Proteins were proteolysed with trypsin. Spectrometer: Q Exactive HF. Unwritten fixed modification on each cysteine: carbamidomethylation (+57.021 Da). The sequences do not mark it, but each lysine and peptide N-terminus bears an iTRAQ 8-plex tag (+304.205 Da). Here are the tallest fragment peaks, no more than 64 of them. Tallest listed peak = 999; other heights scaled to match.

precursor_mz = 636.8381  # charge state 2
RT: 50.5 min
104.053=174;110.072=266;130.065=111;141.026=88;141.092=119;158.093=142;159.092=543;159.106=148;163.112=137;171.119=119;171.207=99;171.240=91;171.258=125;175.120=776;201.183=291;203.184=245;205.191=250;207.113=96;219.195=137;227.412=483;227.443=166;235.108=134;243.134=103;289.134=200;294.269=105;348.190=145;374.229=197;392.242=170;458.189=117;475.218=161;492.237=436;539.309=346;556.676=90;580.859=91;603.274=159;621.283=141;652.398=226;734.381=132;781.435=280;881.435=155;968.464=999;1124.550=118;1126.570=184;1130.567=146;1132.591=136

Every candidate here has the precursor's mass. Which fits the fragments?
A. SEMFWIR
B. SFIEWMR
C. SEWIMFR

SFIEWMR, listed as B.

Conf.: 0.98
Peak labels: y1 (175.120), imm. W (159.092), y3 (492.237), b2 (539.309), b4 (781.435), b3 (652.398), y2-NH3 (289.134), imm. M (104.053), b1 (392.242), y3-NH3 (475.218), y4-H2O (603.274), y6 (881.435), y1-NH3 (158.093), y4 (621.283), int IE (243.134)